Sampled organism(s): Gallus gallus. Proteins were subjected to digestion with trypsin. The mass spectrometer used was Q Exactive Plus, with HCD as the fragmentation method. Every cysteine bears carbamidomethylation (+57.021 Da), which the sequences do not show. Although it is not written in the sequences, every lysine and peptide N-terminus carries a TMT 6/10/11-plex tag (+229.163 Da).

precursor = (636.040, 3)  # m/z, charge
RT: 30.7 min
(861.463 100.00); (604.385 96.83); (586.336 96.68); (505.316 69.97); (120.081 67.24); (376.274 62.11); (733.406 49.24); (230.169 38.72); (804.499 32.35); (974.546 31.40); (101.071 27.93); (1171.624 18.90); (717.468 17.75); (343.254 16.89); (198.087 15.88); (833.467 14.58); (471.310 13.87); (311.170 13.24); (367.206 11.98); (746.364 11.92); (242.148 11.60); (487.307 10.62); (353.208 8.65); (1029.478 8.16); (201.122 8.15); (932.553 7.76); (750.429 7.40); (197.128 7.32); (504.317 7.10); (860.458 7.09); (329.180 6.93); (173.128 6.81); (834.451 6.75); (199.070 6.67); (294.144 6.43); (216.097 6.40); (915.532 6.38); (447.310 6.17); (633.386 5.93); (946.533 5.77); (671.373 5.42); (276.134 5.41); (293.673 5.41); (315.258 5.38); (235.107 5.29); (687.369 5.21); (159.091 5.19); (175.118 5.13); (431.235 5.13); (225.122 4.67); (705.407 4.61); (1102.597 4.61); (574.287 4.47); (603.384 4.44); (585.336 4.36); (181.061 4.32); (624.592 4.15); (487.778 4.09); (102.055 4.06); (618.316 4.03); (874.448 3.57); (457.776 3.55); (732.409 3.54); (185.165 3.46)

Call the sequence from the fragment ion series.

The neutral mass calculated from the precursor m/z 636.040 and charge 3+ is 1905.098 Da.

Reading the y ions from the C-terminus, with water plus a proton (19.018) as the start:
y1 376.274: +357.256 = K(+229.16)
y2 505.316: +129.042 = E
y3 604.385: +99.069 = V
y4 717.468: +113.083 = L/I
y5 804.499: +87.031 = S
y6 932.553: +128.054 = Q
MH+ minus the last y ion: 973.55 = a stretch that the mass alone does not identify

b fragments, read from the N-terminus, starting with one proton (1.007):
b1 343.254: +342.247 = L/I with the terminal +229.16
b2 471.310: +128.056 = Q
b3 586.336: +115.026 = D
b4 733.406: +147.070 = F
b5 861.463: +128.057 = Q
b6 974.546: +113.083 = L/I
b7 1102.597: +128.051 = Q

For the matched peptide, IQDFQLQSIVEK, the calculated mass is 1905.098 Da. Note that the steps do not separate L from I.

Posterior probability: 99%
Peak labels:
- imm. Q, 101.071
- imm. E, 102.055
- imm. F, 120.081
- SI-CO internal, 173.128
- QS-H2O internal, 198.087
- SI internal, 201.122
- QS internal, 216.097
- intact tag, 230.169
- QL internal, 242.148
- FQ internal, 276.134
- LQS-H2O internal, 311.170
- a1+, 315.258
- LQS internal, 329.180
- b1+, 343.254
- y1+, 376.274
- y6-H2O++, 457.776
- b2+, 471.310
- y2-H2O+, 487.307
- y2+, 505.316
- b3+, 586.336
- y3+, 604.385
- a4+, 705.407
- y4+, 717.468
- b4+, 733.406
- y5+, 804.499
- a5+, 833.467
- b5+, 861.463
- y6-NH3+, 915.532
- y6+, 932.553
- b6+, 974.546
- b7+, 1102.597
- b8-H2O+, 1171.624